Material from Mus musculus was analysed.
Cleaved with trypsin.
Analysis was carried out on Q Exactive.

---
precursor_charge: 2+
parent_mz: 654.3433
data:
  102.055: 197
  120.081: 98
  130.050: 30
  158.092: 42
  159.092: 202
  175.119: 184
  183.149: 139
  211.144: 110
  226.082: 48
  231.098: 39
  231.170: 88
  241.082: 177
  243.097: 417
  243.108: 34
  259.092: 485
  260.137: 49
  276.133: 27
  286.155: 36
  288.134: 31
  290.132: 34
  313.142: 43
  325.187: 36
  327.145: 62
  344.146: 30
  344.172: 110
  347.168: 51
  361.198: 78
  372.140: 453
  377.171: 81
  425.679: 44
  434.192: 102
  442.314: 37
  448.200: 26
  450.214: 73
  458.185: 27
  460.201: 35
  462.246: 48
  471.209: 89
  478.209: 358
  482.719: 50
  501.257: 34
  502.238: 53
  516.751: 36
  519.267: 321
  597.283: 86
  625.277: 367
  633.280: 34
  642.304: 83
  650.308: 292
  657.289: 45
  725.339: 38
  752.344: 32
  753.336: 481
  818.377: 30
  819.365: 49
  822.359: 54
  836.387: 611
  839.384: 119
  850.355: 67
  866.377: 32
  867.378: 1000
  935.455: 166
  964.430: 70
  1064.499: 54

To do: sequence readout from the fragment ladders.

Precursor at m/z 654.3433 and 2+, hence neutral mass 1306.672 Da.

b-ion series, N-terminus onward, starting at 1.007 (a proton):
b1 260.137: +259.130 = D with the terminal +144.10
b2 347.168: +87.031 = S
b3 478.209: +131.041 = M
b4 625.277: +147.068 = F
b5 753.336: +128.059 = Q
b6 867.378: +114.042 = N
b7 964.430: +97.052 = P
From: last b ion; to: whole peptide (MH+ - H2O); difference: 325.24 = a gap, left open

The steps fix (itraq4)-DSMFQNP<325.24>, where a mass stands for residues that they leave open.

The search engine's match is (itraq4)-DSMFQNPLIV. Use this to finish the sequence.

The gap of 325.24 is LIV, calculated 325.237.
Calculated mass 1306.671 Da; observed 1306.672 Da.

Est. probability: 99%
Fragment assignments: b6 867.38; b5 753.34; b4 625.28; b3 478.21; a6 839.38; Imm-F 120.08; y2 231.17; a4 597.28; a3 450.21; b7 964.43; b6-NH3 850.36; b2 347.17; b1 260.14; a5 725.34; int(NPL) 325.19; b3-H2O 460.20